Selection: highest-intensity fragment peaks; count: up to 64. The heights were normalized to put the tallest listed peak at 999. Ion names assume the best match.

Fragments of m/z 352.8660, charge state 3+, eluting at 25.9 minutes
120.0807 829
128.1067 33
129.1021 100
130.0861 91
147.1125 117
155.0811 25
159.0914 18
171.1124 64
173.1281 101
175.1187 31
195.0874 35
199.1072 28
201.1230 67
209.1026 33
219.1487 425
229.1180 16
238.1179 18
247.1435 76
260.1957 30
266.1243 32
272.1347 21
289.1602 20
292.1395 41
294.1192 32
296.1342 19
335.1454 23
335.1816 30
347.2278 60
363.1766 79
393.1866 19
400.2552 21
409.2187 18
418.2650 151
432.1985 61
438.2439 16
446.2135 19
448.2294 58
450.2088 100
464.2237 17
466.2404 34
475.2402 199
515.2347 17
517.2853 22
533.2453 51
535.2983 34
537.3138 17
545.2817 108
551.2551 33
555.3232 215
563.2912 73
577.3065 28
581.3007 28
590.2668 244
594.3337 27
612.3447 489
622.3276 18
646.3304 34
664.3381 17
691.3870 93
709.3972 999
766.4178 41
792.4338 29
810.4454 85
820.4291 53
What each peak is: 147.11 -> y1 | 260.20 -> y2 | 347.23 -> y3 | 418.27 -> y4 | 555.32 -> y5 | 612.34 -> y6 | 709.40 -> y7 | 810.45 -> y8 | 247.14 -> b2 | 129.10 -> y1-H2O | 130.09 -> y1-NH3 | 400.26 -> y4-H2O | 201.12 -> y4-NH3(2+) | 537.31 -> y5-H2O | 594.33 -> y6-H2O | 691.39 -> y7-H2O | 792.43 -> y8-H2O | 219.15 -> a2 | 155.08 -> int(PG) | 171.11 -> int(TP-CO) | 195.09 -> int(GH) | 199.11 -> int(TP) | 209.10 -> int(HA) | 266.12 -> int(GHA) | 292.14 -> int(PGH) | 296.13 -> int(HAS) | 363.18 -> int(PGHA) | 393.19 -> int(TPGH) | 409.22 -> int(HASI) | 450.21 -> int(PGHAS) | 563.29 -> int(PGHASI) | 120.08 -> imm F
Interpretation: FVTPGHASIK
Assignment confidence: high
Elemental formula: C49H77N13O13
Theoretical neutral mass: 1055.5764 Da
Mass error: -0.2 ppm
Intensity explained: 75%
Bond coverage: 8 of 9
Observed mass: 1055.576 Da
Order not shown by the fragments: F1-V2

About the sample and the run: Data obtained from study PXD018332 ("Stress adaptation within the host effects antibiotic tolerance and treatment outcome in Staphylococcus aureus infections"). Derived from Staphylococcus aureus. The study asks how host-mediated stress (acidic pH, neutrophils, murine abscesses) and antibiotic treatment promote antibiotic-tolerant persisters in Staphylococcus aureus. Proteomics of insoluble protein fractions was used to link protein aggregation with dormancy and regrowth. Experimental condition: extract: insoluble protein fraction, trypsin digest. The protease here was trypsin. Data acquired on Q Exactive.